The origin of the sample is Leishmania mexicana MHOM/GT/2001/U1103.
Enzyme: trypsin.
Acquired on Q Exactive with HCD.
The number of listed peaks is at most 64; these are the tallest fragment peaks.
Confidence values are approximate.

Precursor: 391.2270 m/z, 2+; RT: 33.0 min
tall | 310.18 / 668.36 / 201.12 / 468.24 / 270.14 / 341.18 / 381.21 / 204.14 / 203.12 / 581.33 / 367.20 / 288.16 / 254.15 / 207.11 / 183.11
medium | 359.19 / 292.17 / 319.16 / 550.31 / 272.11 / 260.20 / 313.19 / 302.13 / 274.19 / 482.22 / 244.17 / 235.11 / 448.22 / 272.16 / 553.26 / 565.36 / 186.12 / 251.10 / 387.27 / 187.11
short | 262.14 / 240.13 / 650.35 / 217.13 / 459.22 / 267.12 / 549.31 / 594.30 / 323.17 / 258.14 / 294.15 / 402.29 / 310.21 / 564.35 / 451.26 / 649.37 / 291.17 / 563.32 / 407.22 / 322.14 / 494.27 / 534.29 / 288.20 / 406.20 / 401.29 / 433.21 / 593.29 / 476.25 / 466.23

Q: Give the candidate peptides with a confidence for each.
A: ISLSAYK [almost certain]

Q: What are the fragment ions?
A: b2-H2O = 183.11, b2 = 201.12, internal AY-CO = 207.11, internal AY = 235.11, internal LSA-H2O = 254.15, internal SLS-H2O = 270.14, internal LSA = 272.16, internal SLS = 288.16, y5++ = 291.17, y2-H2O = 292.17, y2 = 310.18, internal SAY = 322.14, internal SLSA = 359.19, y3 = 381.21, y4 = 468.24, y5-H2O = 563.32, y5 = 581.33, y6-H2O = 650.35, y6 = 668.36